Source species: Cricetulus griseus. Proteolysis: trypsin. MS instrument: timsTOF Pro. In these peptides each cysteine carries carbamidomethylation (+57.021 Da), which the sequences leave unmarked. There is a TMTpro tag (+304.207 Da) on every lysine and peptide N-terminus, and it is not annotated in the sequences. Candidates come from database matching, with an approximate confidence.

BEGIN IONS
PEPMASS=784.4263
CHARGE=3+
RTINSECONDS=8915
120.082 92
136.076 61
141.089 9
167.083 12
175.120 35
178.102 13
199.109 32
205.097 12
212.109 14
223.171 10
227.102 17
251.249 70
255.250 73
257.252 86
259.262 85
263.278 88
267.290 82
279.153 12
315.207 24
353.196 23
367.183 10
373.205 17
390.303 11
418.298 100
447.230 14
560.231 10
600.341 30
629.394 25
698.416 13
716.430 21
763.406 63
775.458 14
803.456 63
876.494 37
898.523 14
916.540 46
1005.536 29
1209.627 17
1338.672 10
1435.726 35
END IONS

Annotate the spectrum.
175.12: y_1, 600.34: y_5, 763.41: y_6, 876.49: y_7, 1005.54: y_8, 1209.63: y_10, 1338.67: y_11, 1435.73: y_12, 418.30: b_1, 629.39: b_3, 716.43: b_4, 803.46: b_5, 916.54: b_6, 373.21: y_6-H2O^2, 698.42: b_4-H2O, 898.52: b_6-H2O, 390.30: a_1, 775.46: a_5, 199.11: internal PE-CO, 205.10: internal GF, 227.10: internal PE, 560.23: internal PEGFE, 120.08: imm F, 136.08: imm Y

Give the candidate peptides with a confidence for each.
#1 LPNSSLPEGFELYSQLPR (0.99)

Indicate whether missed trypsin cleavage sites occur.
None.